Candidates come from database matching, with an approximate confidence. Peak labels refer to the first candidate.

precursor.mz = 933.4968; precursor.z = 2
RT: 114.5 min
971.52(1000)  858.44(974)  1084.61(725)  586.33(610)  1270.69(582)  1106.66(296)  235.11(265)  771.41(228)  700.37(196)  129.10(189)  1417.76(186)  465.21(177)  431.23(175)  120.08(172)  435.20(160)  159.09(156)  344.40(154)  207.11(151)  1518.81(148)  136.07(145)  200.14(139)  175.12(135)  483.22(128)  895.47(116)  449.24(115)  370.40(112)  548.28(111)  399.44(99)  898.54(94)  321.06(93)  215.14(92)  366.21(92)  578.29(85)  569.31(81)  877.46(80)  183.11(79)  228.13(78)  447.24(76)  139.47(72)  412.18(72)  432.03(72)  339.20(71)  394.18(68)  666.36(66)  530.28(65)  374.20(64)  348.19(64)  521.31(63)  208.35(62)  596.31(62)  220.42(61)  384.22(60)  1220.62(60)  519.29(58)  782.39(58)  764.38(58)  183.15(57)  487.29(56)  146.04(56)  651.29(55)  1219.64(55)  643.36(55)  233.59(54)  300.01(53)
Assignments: y1 175.12 | y5 586.33 | y6 700.37 | y7 771.41 | y8 858.44 | y9 971.52 | y10 1084.61 | y11 1270.69 | y12 1417.76 | y13 1518.81 | b2 235.11 | b3 348.19 | b4 449.24 | b5 596.31 | b6 782.39 | b7 895.47 | y5-NH3 569.31 | b4-H2O 431.23 | b5-H2O 578.29 | b6-H2O 764.38 | b7-H2O 877.46 | a2 207.11 | internal IN-CO 200.14 | internal IT 215.14 | internal IN 228.13 | internal TFW 435.20 | internal FWL 447.24 | internal ITFW 548.28 | immonium F 120.08 | immonium Y 136.07 | immonium W 159.09
Top hit: YAITFWLLSANPSINR
Est. probability: 99%
Alternatives: -
Modified residues: none
Precursor mass error: -2.4 ppm
Intensity explained: 72%
Bonds covered: 11 of 15
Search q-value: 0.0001
From protein: Glycerol-3-phosphate acyltransferase (plsB, P58130)
Protein positions: 710-725
Order not shown by the fragments: Y1-A2, P12-N15

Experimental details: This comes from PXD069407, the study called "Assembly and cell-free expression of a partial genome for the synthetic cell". Sample conditions: material: cell-free expression reaction (PURE system); time: 16 h at 37 °C; extract: tryptic digest. The protein sample was treated with trypsin for digestion. The mass spectrometer was Q Exactive.